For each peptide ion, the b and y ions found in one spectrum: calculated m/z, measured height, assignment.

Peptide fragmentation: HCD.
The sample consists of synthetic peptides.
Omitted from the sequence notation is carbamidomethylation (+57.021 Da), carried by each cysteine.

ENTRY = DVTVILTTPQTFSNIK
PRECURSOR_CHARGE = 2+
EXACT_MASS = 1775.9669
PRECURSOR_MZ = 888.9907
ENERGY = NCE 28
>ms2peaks
	147.113 / 5 (y1)
	215.103 / 8 (b2)
	260.197 / 3 (y2)
	316.150 / 34 (b3)
	374.240 / 4 (y3)
	415.219 / 62 (b4)
	461.272 / 10 (y4)
	467.753 / 2 (y8(2+))
	528.303 / 53 (b5)
	608.340 / 6 (y5)
	625.343 / 4 (y11(2+))
	641.387 / 14 (b6)
	681.885 / 2 (y12(2+))
	709.388 / 6 (y6)
	742.435 / 7 (b7)
	837.446 / 1 (y7)
	934.499 / 100 (y8)
	1035.547 / 43 (y9)
	1136.595 / 69 (y10)
	1249.679 / 48 (y11)
	1362.763 / 23 (y12)

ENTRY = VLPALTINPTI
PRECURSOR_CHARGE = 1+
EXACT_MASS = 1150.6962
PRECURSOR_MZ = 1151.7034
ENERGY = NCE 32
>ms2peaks
	213.160 / 30 (b2)
	233.150 / 25 (y2)
	310.213 / 43 (b3)
	330.202 / 99 (y3)
	381.250 / 100 (b4)
	444.245 / 53 (y4)
	494.334 / 41 (b5)
	595.381 / 84 (b6)
	939.551 / 23 (y9)

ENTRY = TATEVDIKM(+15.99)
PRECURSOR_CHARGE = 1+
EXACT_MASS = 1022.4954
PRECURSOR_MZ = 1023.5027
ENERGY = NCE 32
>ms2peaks
	166.053 / 9 (y1)
	173.092 / 8 (b2)
	274.140 / 16 (b3)
	294.148 / 93 (y2)
	403.182 / 46 (b4)
	407.232 / 42 (y3)
	502.251 / 26 (b5)
	522.259 / 22 (y4)
	617.278 / 100 (b6)
	621.328 / 12 (y5)
	730.362 / 29 (b7)

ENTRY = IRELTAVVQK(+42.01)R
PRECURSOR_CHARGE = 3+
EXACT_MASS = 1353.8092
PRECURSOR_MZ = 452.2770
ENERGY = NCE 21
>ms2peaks
	175.119 / 5 (y1)
	237.145 / 6 (y3(2+))
	286.679 / 29 (y4(2+))
	307.187 / 2 (b5(2+))
	336.214 / 12 (y5(2+))
	342.706 / 7 (b6(2+))
	345.224 / 15 (y2)
	392.240 / 13 (b7(2+))
	441.774 / 3 (b8(2+))
	473.283 / 84 (y3)
	512.319 / 2 (b4)
	572.352 / 100 (y4)
	613.367 / 10 (b5)
	671.420 / 17 (y5)
	684.404 / 87 (b6)
	742.457 / 5 (y6)
	783.472 / 67 (b7)
	882.541 / 6 (b8)

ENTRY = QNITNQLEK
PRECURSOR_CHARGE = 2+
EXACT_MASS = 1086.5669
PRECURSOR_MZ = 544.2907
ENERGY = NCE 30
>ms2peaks
	147.113 / 26 (y1)
	243.109 / 26 (b2)
	276.155 / 19 (y2)
	356.193 / 8 (b3)
	389.239 / 15 (y3)
	423.240 / 2 (y7(2+))
	457.241 / 6 (b4)
	517.298 / 13 (y4)
	571.283 / 2 (b5)
	631.341 / 49 (y5)
	732.389 / 100 (y6)
	845.473 / 39 (y7)
	941.469 / 2 (b8)
	959.516 / 13 (y8)

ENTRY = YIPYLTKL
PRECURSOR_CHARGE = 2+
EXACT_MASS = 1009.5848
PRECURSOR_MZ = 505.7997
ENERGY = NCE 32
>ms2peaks
	132.102 / 8 (y1)
	260.197 / 23 (y2)
	277.155 / 21 (b2)
	361.245 / 33 (y3)
	367.726 / 97 (y6(2+))
	374.207 / 41 (b3)
	474.329 / 37 (y4)
	637.392 / 29 (y5)
	734.445 / 100 (y6)

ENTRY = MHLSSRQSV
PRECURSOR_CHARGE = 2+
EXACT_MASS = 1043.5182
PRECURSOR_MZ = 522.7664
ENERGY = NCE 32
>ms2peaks
	205.118 / 1 (y2)
	269.107 / 70 (b2)
	382.191 / 16 (b3)
	420.711 / 2 (b7(2+))
	457.246 / 40 (y8(2+))
	464.227 / 2 (b8(2+))
	576.310 / 6 (y5)
	663.342 / 55 (y6)
	776.426 / 100 (y7)
	913.485 / 10 (y8)

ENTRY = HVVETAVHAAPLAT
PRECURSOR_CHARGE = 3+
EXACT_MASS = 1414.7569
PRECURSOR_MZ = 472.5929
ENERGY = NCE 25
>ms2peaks
	120.066 / 69 (y1)
	191.103 / 18 (y2)
	237.135 / 26 (b2)
	336.203 / 3 (b3)
	437.233 / 26 (b8(2+))
	465.246 / 2 (b4)
	472.751 / 31 (b9(2+))
	508.270 / 100 (b10(2+))
	556.796 / 21 (b11(2+))
	613.338 / 85 (b12(2+))
	637.330 / 5 (b6)
	648.857 / 45 (b13(2+))
	736.399 / 8 (b7)
	873.458 / 1 (b8)
	944.495 / 2 (b9)
	1015.532 / 9 (b10)

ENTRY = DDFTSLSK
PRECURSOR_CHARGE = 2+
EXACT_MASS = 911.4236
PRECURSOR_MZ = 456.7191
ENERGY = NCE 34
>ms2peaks
	147.113 / 28 (y1)
	231.061 / 50 (b2)
	234.145 / 83 (y2)
	341.692 / 2 (y6(2+))
	347.229 / 27 (y3)
	378.130 / 4 (b3)
	434.261 / 69 (y4)
	479.177 / 2 (b4)
	535.309 / 100 (y5)
	682.377 / 66 (y6)
	797.404 / 5 (y7)

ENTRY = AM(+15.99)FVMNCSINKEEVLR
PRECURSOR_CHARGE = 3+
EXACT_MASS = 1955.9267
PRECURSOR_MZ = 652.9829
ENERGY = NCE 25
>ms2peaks
	175.119 / 2 (y1)
	219.080 / 24 (b2)
	366.148 / 10 (b3)
	465.217 / 3 (b4)
	516.314 / 1 (y4)
	544.309 / 1 (y9(2+))
	624.324 / 2 (y10(2+))
	645.357 / 1 (y5)
	681.346 / 11 (y11(2+))
	746.866 / 41 (y12(2+))
	796.400 / 32 (y13(2+))
	869.934 / 100 (y14(2+))
	887.495 / 4 (y7)
	943.452 / 1 (y15(2+))
	1087.611 / 1 (y9)

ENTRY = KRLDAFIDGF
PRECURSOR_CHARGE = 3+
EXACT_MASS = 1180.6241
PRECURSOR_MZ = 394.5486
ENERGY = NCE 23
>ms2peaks
	166.086 / 100 (y1)
	223.108 / 42 (y2)
	257.161 / 3 (b4(2+))
	338.135 / 3 (y3)
	366.214 / 39 (b6(2+))
	422.756 / 42 (b7(2+))
	480.269 / 72 (b8(2+))
	508.780 / 49 (b9(2+))
	513.314 / 5 (b4)
	584.352 / 7 (b5)
	731.420 / 46 (b6)
	844.504 / 4 (b7)

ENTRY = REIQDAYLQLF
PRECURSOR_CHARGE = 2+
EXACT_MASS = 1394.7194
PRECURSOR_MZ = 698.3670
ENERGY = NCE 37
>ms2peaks
	166.086 / 19 (y1)
	279.170 / 14 (y2)
	286.151 / 2 (b2)
	321.664 / 4 (b5(2+))
	357.182 / 5 (b6(2+))
	399.235 / 4 (b3)
	438.714 / 1 (b7(2+))
	527.294 / 5 (b4)
	615.828 / 1 (b10(2+))
	642.321 / 54 (b5)
	713.358 / 65 (b6)
	876.421 / 100 (b7)
	989.505 / 38 (b8)
	1117.564 / 46 (b9)

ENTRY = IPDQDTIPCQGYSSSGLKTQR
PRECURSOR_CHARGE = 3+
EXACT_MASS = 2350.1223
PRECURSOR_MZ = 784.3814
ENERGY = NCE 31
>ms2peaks
	175.119 / 6 (y1)
	211.144 / 4 (b2)
	303.178 / 3 (y2)
	326.171 / 3 (b3)
	351.716 / 2 (y6(2+))
	395.233 / 4 (y7(2+))
	404.225 / 10 (y3)
	438.749 / 3 (y8(2+))
	454.230 / 2 (b4)
	482.265 / 9 (y9(2+))
	532.320 / 9 (y4)
	563.796 / 4 (y10(2+))
	569.257 / 5 (b5)
	592.307 / 6 (y11(2+))
	645.404 / 3 (y5)
	656.336 / 4 (y12(2+))
	670.304 / 22 (b6)
	702.426 / 13 (y6)
	736.352 / 10 (y13(2+))
	783.388 / 27 (b7)
	784.878 / 100 (y14(2+))
	789.458 / 14 (y7)
	841.420 / 8 (y15(2+))
	876.490 / 20 (y8)
	891.944 / 3 (y16(2+))
	949.457 / 6 (y17(2+))
	963.522 / 40 (y9)
	1013.487 / 3 (y18(2+))
	1040.472 / 2 (b9)
	1071.000 / 5 (y19(2+))
	1119.526 / 3 (y20(2+))
	1126.585 / 10 (y10)
	1183.607 / 23 (y11)
	1225.552 / 2 (b11)
	1311.665 / 10 (y12)
	1471.696 / 3 (y13)
	1568.749 / 14 (y14)

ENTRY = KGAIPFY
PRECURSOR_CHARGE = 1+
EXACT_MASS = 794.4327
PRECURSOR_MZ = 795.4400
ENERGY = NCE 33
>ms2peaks
	182.081 / 2 (y1)
	186.124 / 4 (b2)
	257.161 / 13 (b3)
	329.150 / 17 (y2)
	370.245 / 100 (b4)
	426.202 / 48 (y3)
	467.298 / 4 (b5)
	539.286 / 5 (y4)
	614.366 / 8 (b6)